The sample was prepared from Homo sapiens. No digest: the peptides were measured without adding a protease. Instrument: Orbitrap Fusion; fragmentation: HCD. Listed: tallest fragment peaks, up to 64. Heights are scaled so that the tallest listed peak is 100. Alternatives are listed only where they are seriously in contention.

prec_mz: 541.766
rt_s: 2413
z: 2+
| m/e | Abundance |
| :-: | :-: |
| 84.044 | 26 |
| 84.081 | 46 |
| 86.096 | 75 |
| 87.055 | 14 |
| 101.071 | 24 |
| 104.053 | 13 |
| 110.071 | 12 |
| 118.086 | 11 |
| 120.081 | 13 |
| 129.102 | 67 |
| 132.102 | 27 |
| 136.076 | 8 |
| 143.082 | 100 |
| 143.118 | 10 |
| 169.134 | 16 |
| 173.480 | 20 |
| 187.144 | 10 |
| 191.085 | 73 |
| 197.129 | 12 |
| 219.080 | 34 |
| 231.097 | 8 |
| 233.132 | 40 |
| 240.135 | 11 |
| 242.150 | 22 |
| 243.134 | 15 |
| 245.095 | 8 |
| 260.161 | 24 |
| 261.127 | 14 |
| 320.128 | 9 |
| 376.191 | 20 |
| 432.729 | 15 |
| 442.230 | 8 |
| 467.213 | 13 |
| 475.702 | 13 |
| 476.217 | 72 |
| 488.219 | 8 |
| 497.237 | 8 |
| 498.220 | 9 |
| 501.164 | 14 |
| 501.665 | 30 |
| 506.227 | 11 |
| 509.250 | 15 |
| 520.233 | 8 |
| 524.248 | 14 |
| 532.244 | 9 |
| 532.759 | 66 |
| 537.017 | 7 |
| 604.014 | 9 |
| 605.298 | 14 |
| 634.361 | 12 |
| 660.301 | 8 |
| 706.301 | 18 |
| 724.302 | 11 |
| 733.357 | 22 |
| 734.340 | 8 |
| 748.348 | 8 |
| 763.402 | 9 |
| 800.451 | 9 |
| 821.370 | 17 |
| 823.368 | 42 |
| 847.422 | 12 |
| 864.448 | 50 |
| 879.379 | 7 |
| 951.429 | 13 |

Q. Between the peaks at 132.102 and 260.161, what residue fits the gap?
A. The gap equals 128.059 and corresponds to glutamine (Q), which has a residue mass of 128.059.

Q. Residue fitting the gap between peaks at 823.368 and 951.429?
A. The difference is 128.061, which corresponds to glutamine (Q), residue mass 128.059.

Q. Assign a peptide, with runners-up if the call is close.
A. {"SMTEKM[+15.9949]VQL": "very high"}

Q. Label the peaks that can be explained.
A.
ion	m/z
y(1)	132.10
y(2)	260.16
y(5)	634.36
y(6)	763.40
y(7)	864.45
y(7)(2+)	432.73
b(2)	219.08
b(3)	320.13
b(6)	724.30
b(7)	823.37
b(8)	951.43
b(8)(2+)	476.22
y(2)-H2O	242.15
y(2)-NH3	243.13
y(7)-CH4SO	800.45
y(7)-NH3	847.42
b(6)-CH4SO	660.30
b(8)-H2O(2+)	467.21
a(2)	191.09
precursor-H2O(2+)	532.76
int. TE	231.10
int. TEKM[+15.9949]	506.23
E-H2O immonium	84.04
K-NH3 immonium	84.08
L/I immonium	86.10
Q immonium	101.07
M immonium	104.05